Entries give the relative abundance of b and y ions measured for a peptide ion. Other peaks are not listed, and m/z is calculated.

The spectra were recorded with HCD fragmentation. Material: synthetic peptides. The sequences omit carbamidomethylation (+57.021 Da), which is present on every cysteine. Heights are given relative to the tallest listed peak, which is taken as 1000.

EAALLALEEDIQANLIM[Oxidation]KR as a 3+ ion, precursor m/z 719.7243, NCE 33
175.119 / 154 = y1, 201.087 / 301 = b2, 272.124 / 601 = b3, 303.214 / 80 = y2, 385.208 / 251 = b4, 431.252 / 15 = y7(2+), 450.249 / 151 = y3, 495.282 / 50 = y8(2+),
498.292 / 63 = b5, 551.824 / 81 = y9(2+), 563.333 / 143 = y4, 569.329 / 58 = b6, 609.337 / 103 = y10(2+), 673.858 / 186 = y11(2+), 676.417 / 84 = y5, 738.380 / 365 = y12(2+),
790.460 / 232 = y6, 794.922 / 568 = y13(2+), 830.440 / 1000 = y14(2+), 861.497 / 397 = y7, 886.982 / 499 = y15(2+), 943.524 / 122 = y16(2+), 979.043 / 85 = y17(2+), 989.556 / 460 = y8,
1102.640 / 117 = y9, 1217.667 / 116 = y10, 1346.710 / 103 = y11, 1475.752 / 54 = y12

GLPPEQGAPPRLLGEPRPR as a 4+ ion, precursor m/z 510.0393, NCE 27
171.113 / 51 = b2, 175.119 / 7 = y1, 263.166 / 523 = y4(2+), 268.166 / 11 = b3, 429.926 / 17 = y11(3+), 472.613 / 25 = y13(3+), 515.299 / 60 = y14(3+), 525.326 / 9 = y4,
558.313 / 27 = y15(3+), 590.664 / 487 = y16(3+), 622.320 / 8 = b6, 623.015 / 1000 = y17(3+), 644.386 / 29 = y11(2+), 654.368 / 7 = y5, 679.904 / 8 = y12(2+), 708.415 / 21 = y13(2+),
772.444 / 27 = y14(2+), 836.966 / 11 = y15(2+), 885.492 / 12 = y16(2+)

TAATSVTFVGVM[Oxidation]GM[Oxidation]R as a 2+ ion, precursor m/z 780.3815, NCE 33
173.092 / 1000 = b2, 175.119 / 341 = y1, 244.129 / 637 = b3, 345.177 / 226 = b4, 379.176 / 70 = y3, 432.209 / 86 = b5, 526.211 / 76 = y4, 625.280 / 170 = y5,
682.301 / 872 = y6, 781.370 / 487 = y7, 928.438 / 297 = y8, 1029.486 / 819 = y9, 1128.554 / 184 = y10, 1215.586 / 108 = y11

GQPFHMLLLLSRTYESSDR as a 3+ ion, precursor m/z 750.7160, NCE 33
175.119 / 249 = y1, 186.087 / 302 = b2, 283.140 / 30 = b3, 464.210 / 83 = y4, 507.236 / 6 = y8(2+), 550.752 / 36 = y9(2+), 567.267 / 30 = b5, 593.253 / 20 = y5,
607.294 / 61 = y10(2+), 663.836 / 89 = y11(2+), 698.308 / 22 = b6, 720.378 / 221 = y12(2+), 756.316 / 29 = y6, 776.920 / 407 = y13(2+), 811.392 / 11 = b7, 842.440 / 633 = y14(2+),
857.364 / 48 = y7, 910.970 / 527 = y15(2+), 924.476 / 21 = b8, 984.504 / 220 = y16(2+), 1033.030 / 1000 = y17(2+)

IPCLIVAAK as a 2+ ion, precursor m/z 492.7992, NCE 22
147.113 / 13 = y1, 211.144 / 40 = b2, 218.150 / 7 = y2, 289.187 / 10 = y3, 371.175 / 19 = b3, 387.731 / 58 = y7(2+), 436.257 / 1000 = y8(2+), 484.259 / 12 = b4,
501.340 / 21 = y5, 597.343 / 5 = b5, 614.424 / 25 = y6, 696.411 / 6 = b6, 767.448 / 7 = b7, 774.454 / 100 = y7, 838.486 / 9 = b8, 871.507 / 87 = y8

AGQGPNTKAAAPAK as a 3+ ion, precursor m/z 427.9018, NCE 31
129.066 / 292 = b2, 147.113 / 248 = y1, 218.150 / 58 = y2, 257.124 / 55 = b3, 315.203 / 485 = y3, 328.708 / 32 = y7(2+), 386.240 / 100 = y4, 457.277 / 108 = y5,
484.780 / 263 = y10(2+), 513.291 / 1000 = y11(2+), 528.314 / 263 = y6, 577.320 / 67 = y12(2+), 605.831 / 260 = y13(2+), 656.409 / 104 = y7, 757.457 / 76 = y8, 871.500 / 58 = y9,
1025.574 / 32 = y11

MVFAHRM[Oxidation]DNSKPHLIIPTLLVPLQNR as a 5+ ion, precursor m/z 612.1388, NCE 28
175.119 / 21 = y1, 231.116 / 17 = b2, 289.162 / 13 = y2, 314.182 / 447 = y5(2+), 363.716 / 39 = y6(2+), 417.220 / 71 = y3, 502.726 / 8 = b8(2+), 530.305 / 72 = y4,
560.941 / 6 = b14(3+), 598.636 / 12 = b15(3+), 627.357 / 1000 = y5, 636.331 / 136 = b16(3+), 668.682 / 34 = b17(3+), 702.364 / 210 = b18(3+), 726.426 / 73 = y6, 740.059 / 204 = b19(3+),
777.754 / 50 = b20(3+), 839.510 / 14 = y7, 897.451 / 32 = b15(2+), 953.993 / 115 = b16(2+), 1053.043 / 63 = b18(2+), 1109.585 / 110 = b19(2+), 1166.127 / 25 = b20(2+)

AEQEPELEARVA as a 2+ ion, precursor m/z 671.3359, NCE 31
189.123 / 6 = y2, 201.087 / 112 = b2, 329.146 / 159 = b3, 345.224 / 22 = y3, 416.262 / 99 = y4, 442.745 / 134 = y8(2+), 458.188 / 80 = b4, 507.267 / 1 = y9(2+),
545.304 / 86 = y5, 571.296 / 5 = y10(2+), 658.388 / 95 = y6, 787.431 / 48 = y7, 797.368 / 6 = b7, 884.484 / 1000 = y8, 926.410 / 2 = b8, 1013.526 / 151 = y9,
1141.585 / 54 = y10, 1153.548 / 4 = b10, 1270.627 / 1 = y11